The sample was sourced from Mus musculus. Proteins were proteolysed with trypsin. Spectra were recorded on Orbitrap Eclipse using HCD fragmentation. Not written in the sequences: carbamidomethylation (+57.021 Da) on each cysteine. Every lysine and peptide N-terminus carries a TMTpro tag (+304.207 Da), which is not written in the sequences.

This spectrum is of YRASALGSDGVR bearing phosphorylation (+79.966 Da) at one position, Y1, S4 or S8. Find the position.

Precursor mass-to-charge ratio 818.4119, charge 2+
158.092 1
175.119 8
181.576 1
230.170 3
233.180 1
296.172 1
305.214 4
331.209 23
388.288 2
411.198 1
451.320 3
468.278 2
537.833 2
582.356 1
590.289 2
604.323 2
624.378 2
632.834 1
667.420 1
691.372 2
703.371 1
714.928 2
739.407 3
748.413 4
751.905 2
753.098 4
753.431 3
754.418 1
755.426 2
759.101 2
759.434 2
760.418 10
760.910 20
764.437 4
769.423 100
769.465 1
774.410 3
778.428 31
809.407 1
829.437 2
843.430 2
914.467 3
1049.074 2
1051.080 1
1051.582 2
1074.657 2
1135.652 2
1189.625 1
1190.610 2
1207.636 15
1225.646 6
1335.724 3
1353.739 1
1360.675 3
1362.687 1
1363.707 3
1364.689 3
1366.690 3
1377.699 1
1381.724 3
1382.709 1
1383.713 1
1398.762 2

It is S4, and not Y1, that fits b_1 at 468.278 and b_2 at 624.378. When tested against y_6 at 590.289, y_7 at 703.371 and y_8 at 774.410, the placement at S4 holds and the placement at S8 does not. The modified residue is S4: YRAS[Phospho]ALGSDGVR.

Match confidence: very strong
Annotated peaks: y_1 at 175.119, y_3 at 331.209, y_6 at 590.289, y_7 at 703.371, y_8 at 774.410, b_1 at 468.278, b_2 at 624.378, y_1-NH3 at 158.092, y_9-H3PO4 at 843.430, y_10-H3PO4 at 914.467, b_4-H3PO4 at 764.437, b_9-H3PO4 at 1207.636, b_9-H3PO4++ at 604.323, b_10-H3PO4++ at 632.834, a_3 at 667.420, precursor-H3PO4++ at 769.423, precursor-H2O++ at 809.407, tag ion at 305.214